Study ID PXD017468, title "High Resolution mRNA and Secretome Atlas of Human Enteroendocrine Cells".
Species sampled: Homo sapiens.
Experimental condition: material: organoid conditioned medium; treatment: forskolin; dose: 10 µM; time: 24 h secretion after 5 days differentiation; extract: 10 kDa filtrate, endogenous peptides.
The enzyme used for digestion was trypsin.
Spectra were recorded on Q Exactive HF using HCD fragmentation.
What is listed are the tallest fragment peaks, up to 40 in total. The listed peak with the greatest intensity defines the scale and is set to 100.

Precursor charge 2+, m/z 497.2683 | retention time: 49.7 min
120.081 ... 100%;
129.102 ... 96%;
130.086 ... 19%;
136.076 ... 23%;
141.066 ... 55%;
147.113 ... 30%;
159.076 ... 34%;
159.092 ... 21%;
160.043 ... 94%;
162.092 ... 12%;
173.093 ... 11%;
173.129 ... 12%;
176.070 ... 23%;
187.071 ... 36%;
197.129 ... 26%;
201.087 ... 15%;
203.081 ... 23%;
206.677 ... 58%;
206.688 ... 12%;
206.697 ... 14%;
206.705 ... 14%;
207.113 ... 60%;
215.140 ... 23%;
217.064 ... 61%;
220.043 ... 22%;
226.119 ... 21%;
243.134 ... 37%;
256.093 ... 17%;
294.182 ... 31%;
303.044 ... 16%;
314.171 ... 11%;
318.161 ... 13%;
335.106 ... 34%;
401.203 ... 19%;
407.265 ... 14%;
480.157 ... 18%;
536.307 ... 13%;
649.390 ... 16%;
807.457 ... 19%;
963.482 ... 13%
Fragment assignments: 120.081 is immonium F; 129.102 is y1-H2O; 130.086 is y1-NH3; 147.113 is y1; 159.076 is a2; 187.071 is b2; 256.093 is b3-H2O; 294.182 is y2; 314.171 is internal ALE; 401.203 is internal SALE; 407.265 is y3; 536.307 is y4; 649.390 is y5; 807.457 is y7
Putative peptide: ADSALEIFK
Conf.: 99%
Alternatives: n/a
Theoretical neutral mass: 992.5179 Da
Precursor mass error: +4.2 ppm
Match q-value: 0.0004
Organism: Homo sapiens
Precursor neutral mass: 992.522 Da
Stretches of unproven order: A1-D2, S3-A4